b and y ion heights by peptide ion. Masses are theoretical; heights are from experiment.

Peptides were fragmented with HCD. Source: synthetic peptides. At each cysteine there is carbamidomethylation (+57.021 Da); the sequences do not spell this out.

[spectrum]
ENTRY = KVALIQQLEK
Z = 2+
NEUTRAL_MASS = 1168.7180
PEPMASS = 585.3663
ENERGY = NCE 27
    147.113   11 (y1)
    228.171   15 (b2)
    276.155   7 (y2)
    299.208   6 (b3)
    389.239   5 (y3)
    391.250   3 (b7^2)
    412.292   9 (b4)
    471.785   1 (y8^2)
    517.298   7 (y4)
    521.319   1 (y9^2)
    525.376   9 (b5)
    645.357   18 (y5)
    653.434   3 (b6)
    758.441   27 (y6)
    781.493   5 (b7)
    871.525   20 (y7)
    894.577   5 (b8)
    942.562   100 (y8)
    1023.620   11 (b9)
    1041.630   44 (y9)

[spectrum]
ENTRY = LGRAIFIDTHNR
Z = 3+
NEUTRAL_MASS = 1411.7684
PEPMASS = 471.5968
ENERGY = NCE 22
    213.614   16 (y3^2)
    264.138   100 (y4^2)
    289.162   21 (y2)
    321.651   21 (y5^2)
    329.705   16 (b6^2)
    378.193   21 (y6^2)
    426.221   32 (y3)
    443.761   21 (b8^2)
    451.728   11 (y7^2)
    494.285   11 (b9^2)
    511.335   16 (b5)
    527.268   37 (y4)
    562.814   11 (b10^2)
    642.295   74 (y5)
    658.404   63 (b6)
    755.379   11 (y6)
    771.488   11 (b7)
    886.515   37 (b8)

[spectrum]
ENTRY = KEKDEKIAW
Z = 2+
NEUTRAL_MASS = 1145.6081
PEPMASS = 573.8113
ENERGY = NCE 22
    205.097   31 (y1)
    276.134   30 (y2)
    386.240   11 (b3)
    471.766   100 (b8^2)
    501.267   19 (b4)
    509.764   19 (y8^2)
    758.404   16 (b6)
    761.383   16 (y6)
    871.488   44 (b7)
    889.478   32 (y7)
    942.525   31 (b8)
    1018.520   24 (y8)

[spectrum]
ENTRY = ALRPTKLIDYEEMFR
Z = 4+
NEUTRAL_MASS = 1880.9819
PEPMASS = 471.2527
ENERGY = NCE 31
    161.597   1 (y2^2)
    175.119   45 (y1)
    185.128   5 (b2)
    227.118   5 (y3^2)
    322.187   93 (y2)
    334.216   1 (b6^2)
    336.878   2 (b9^3)
    341.230   25 (b3)
    390.758   12 (b7^2)
    447.300   17 (b8^2)
    453.228   100 (y3)
    504.814   57 (b9^2)
    539.330   9 (b5)
    582.270   96 (y4)
    586.345   24 (b10^2)
    604.322   1 (y14^3)
    650.867   11 (b11^2)
    667.425   14 (b6)
    711.313   8 (y5)
    715.388   6 (b12^2)
    780.509   8 (b7)
    893.593   6 (b8)
    1008.620   4 (b9)

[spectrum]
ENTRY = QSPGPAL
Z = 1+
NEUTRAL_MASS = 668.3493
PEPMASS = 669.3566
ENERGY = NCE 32
    216.098   2 (b2)
    300.192   33 (y3)
    313.151   1 (b3)
    357.213   15 (y4)
    370.172   1 (b4)
    454.266   100 (y5)
    538.262   2 (b6)
    541.298   3 (y6)

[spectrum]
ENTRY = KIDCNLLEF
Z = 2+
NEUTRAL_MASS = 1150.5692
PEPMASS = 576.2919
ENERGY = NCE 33
    166.086   100 (y1)
    242.186   3 (b2)
    295.129   10 (y2)
    316.147   12 (b5^2)
    357.213   5 (b3)
    372.689   9 (b6^2)
    408.213   2 (y3)
    429.231   2 (b7^2)
    517.244   4 (b4)
    631.287   38 (b5)
    744.371   67 (b6)
    857.455   38 (b7)
    986.498   21 (b8)

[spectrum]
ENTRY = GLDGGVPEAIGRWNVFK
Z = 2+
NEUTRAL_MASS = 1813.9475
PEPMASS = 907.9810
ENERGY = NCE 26
    147.113   10 (y1)
    171.113   3 (b2)
    286.140   4 (b3)
    294.181   19 (y2)
    343.161   1 (b4)
    393.250   4 (y3)
    400.183   9 (b5)
    499.251   19 (b6)
    507.293   3 (y4)
    545.811   2 (y9^2)
    658.859   67 (y11^2)
    693.372   3 (y5)
    708.393   7 (y12^2)
    711.860   2 (b14^2)
    736.904   2 (y13^2)
    761.394   4 (b15^2)
    765.415   40 (y14^2)
    796.384   2 (b9)
    822.928   9 (y15^2)
    834.928   3 (b16^2)
    849.473   2 (y6)
    906.494   13 (y7)
    909.468   4 (b10)
    1019.578   5 (y8)
    1090.616   9 (y9)
    1122.590   3 (b12)
    1219.658   3 (y10)
    1308.670   2 (b13)
    1316.711   100 (y11)
    1422.712   3 (b14)
    1521.781   11 (b15)
    1529.822   2 (y14)
    1668.849   5 (b16)

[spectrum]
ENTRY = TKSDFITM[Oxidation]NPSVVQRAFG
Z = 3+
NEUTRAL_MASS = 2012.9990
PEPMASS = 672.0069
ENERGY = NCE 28
    223.108   10 (y2)
    230.150   17 (b2)
    317.182   3 (b3)
    339.190   7 (y6^2)
    397.208   2 (b7^2)
    432.209   7 (b4)
    450.246   16 (y4)
    470.726   4 (b8^2)
    480.767   59 (y9^2)
    527.747   7 (b9^2)
    537.788   4 (y10^2)
    576.274   4 (b10^2)
    578.305   46 (y5)
    579.277   21 (b5)
    619.790   3 (b11^2)
    661.830   4 (y12^2)
    677.373   100 (y6)
    692.361   29 (b6)
    776.441   69 (y7)
    793.409   12 (b7)
    860.938   4 (b15^2)
    863.473   41 (y8)
    896.457   8 (b16^2)
    940.444   13 (b8)
    960.526   64 (y9)
    1054.487   31 (b9)
    1074.569   12 (y10)

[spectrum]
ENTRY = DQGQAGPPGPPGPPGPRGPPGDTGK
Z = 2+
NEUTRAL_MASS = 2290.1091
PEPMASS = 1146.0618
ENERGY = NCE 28
    244.093   4 (b2)
    301.114   2 (b3)
    305.182   24 (y3)
    429.173   4 (b4)
    500.210   5 (b5)
    557.231   7 (b6)
    574.283   4 (y6)
    654.284   3 (b7)
    671.336   8 (y7)
    728.357   5 (y8)
    742.386   4 (y16^2)
    770.897   3 (y17^2)
    808.358   13 (b9)
    819.423   4 (y18^2)
    859.424   5 (b19^2)
    867.950   100 (y19^2)
    896.460   66 (y20^2)
    905.411   4 (b10)
    931.979   33 (y21^2)
    936.461   2 (b21^2)
    981.511   4 (y10)
    993.974   15 (b22^2)
    996.008   5 (y22^2)
    1024.519   24 (y23^2)
    1044.498   4 (b23^2)
    1059.485   4 (b12)
    1073.009   4 (b24^2)
    1088.548   57 (y24^2)
    1135.585   2 (y12)
    1232.638   7 (y13)
    1386.712   3 (y15)
    1483.765   4 (y16)
    1637.839   2 (y18)

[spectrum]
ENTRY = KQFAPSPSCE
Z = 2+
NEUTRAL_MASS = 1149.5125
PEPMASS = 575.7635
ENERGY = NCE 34
    148.060   30 (y1)
    257.161   10 (b2)
    286.663   2 (b5^2)
    308.091   100 (y2)
    330.179   1 (b6^2)
    378.706   2 (b7^2)
    395.123   17 (y3)
    404.229   20 (b3)
    422.222   3 (b8^2)
    475.266   49 (b4)
    492.176   99 (y4)
    572.319   5 (b5)
    579.208   13 (y5)
    659.351   59 (b6)
    676.261   33 (y6)
    747.298   10 (y7)
    756.404   2 (b7)
    843.436   21 (b8)
    1003.467   5 (b9)

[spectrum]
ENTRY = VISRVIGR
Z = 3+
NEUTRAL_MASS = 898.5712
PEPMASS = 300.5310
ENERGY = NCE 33
    175.119   51 (y1)
    213.160   6 (b2)
    232.140   21 (y2)
    300.701   8 (y5^2)
    344.217   100 (y6^2)
    345.224   42 (y3)
    400.759   92 (y7^2)
    444.293   63 (y4)
    456.293   13 (b4)

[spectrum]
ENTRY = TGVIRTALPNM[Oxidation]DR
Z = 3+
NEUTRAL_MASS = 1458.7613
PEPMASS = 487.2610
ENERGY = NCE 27
    159.076   15 (b2)
    175.119   5 (y1)
    258.145   6 (b3)
    290.146   1 (y2)
    314.692   2 (b6^2)
    324.642   86 (y5^2)
    350.211   17 (b7^2)
    381.184   4 (y6^2)
    406.753   5 (b8^2)
    437.181   2 (y3)
    527.330   4 (b5)
    545.277   9 (y9^2)
    551.224   17 (y4)
    601.819   54 (y10^2)
    628.378   3 (b6)
    648.277   100 (y5)
    651.353   44 (y11^2)
    679.864   48 (y12^2)
    699.415   53 (b7)
    761.361   5 (y6)
    812.499   55 (b8)

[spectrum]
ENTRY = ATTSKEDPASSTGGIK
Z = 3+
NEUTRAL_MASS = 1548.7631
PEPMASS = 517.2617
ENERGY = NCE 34
    147.113   10 (y1)
    173.092   23 (b2)
    260.197   4 (y2)
    317.218   4 (y3)
    325.179   1 (y7^2)
    374.240   13 (y4)
    409.224   11 (y9^2)
    415.698   4 (b8^2)
    475.287   16 (y5)
    562.320   29 (y6)
    595.307   12 (y12^2)
    618.309   3 (b6)
    638.823   11 (y13^2)
    649.352   100 (y7)
    689.346   28 (y14^2)
    720.389   20 (y8)
    733.336   45 (b7)
    739.870   5 (y15^2)
    817.441   48 (y9)
    830.389   5 (b8)
    901.426   4 (b9)
    932.468   13 (y10)
    1061.511   15 (y11)
    1189.606   2 (y12)

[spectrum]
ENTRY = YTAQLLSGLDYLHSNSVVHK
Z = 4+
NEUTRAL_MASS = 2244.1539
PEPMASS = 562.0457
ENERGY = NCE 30
    147.113   7 (y1)
    265.118   13 (b2)
    284.172   22 (y2)
    285.174   2 (y5^2)
    336.155   2 (b3)
    383.240   7 (y3)
    454.241   14 (y8^2)
    464.214   29 (b4)
    510.783   9 (y9^2)
    519.267   4 (y14^3)
    569.341   4 (y5)
    577.298   42 (b5)
    592.315   15 (y10^2)
    649.828   44 (y11^2)
    683.383   4 (y6)
    690.382   6 (b6)
    706.370   19 (y12^2)
    734.881   35 (y13^2)
    770.416   23 (y7)
    778.397   100 (y14^2)
    834.436   2 (b8)
    834.939   7 (y15^2)
    891.481   3 (y16^2)
    907.474   21 (y8)
    1020.559   6 (y9)
    1183.622   1 (y10)